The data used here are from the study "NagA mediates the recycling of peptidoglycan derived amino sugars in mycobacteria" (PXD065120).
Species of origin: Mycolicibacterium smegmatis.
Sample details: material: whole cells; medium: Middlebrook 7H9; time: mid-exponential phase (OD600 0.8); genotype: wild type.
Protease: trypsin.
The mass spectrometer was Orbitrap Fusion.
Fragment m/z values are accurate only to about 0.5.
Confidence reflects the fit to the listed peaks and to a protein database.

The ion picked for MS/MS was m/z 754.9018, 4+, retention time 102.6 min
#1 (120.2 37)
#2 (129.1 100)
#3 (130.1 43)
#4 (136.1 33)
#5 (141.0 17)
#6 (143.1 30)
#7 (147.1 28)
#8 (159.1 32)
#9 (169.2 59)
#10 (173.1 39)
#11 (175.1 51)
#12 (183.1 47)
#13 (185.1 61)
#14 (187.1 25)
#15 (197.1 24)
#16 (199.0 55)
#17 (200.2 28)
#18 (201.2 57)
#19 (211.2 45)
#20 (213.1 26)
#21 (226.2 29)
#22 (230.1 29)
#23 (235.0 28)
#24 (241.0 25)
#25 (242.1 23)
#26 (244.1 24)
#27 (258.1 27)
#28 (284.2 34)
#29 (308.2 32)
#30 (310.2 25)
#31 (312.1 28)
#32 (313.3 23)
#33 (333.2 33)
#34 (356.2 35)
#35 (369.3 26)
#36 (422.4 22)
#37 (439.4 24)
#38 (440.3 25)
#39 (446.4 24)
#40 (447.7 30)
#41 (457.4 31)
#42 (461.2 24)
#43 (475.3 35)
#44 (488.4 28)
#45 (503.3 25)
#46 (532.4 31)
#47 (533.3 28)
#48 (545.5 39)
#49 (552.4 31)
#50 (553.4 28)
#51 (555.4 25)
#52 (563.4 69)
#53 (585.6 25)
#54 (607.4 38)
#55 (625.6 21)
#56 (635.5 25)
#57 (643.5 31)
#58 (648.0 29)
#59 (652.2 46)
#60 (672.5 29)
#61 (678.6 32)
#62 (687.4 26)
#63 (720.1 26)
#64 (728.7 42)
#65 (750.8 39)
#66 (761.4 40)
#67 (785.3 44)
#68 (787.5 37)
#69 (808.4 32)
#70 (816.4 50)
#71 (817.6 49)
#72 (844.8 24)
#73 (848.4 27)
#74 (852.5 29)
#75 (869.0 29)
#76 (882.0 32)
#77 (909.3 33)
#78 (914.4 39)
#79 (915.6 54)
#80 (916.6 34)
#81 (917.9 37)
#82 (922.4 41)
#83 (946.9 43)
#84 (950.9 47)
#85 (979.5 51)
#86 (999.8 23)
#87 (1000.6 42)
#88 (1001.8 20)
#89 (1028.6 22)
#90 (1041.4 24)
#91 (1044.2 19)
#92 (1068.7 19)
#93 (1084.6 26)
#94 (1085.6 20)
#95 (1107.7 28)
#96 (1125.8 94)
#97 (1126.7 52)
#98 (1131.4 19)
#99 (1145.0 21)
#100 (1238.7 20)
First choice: QEDFIGIHFFSPVDKMPLVEIIKGEK
How sure: 99%
Runners-up: n/a
Modified residues: none | Molecular formula: C141H218N32O39S | Mass error: +0.0 ppm | Bonds covered: 10 of 25 | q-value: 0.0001 | Source protein: 3-hydroxyacyl-CoA dehydrogenase (MSMEG_5720, A0R465) | Residues: 455-480 | Protein's organism: Mycolicibacterium smegmatis
Peak annotations:
120.2	imm(F)
129.1	y1-H2O+
147.1	y1+
230.1	a2+
258.1	b2+
333.2	y3+
461.2	y4+
503.3	b4-NH3+
687.4	y6+
816.4	y7+
848.4	y15++
915.6	y8+
916.6	y8+ isotope
946.9	b16++
1028.6	y9+
1107.7	y19++ or y10-H2O+
1125.8	y10+
1126.7	y10+ isotope
1238.7	y11-H2O+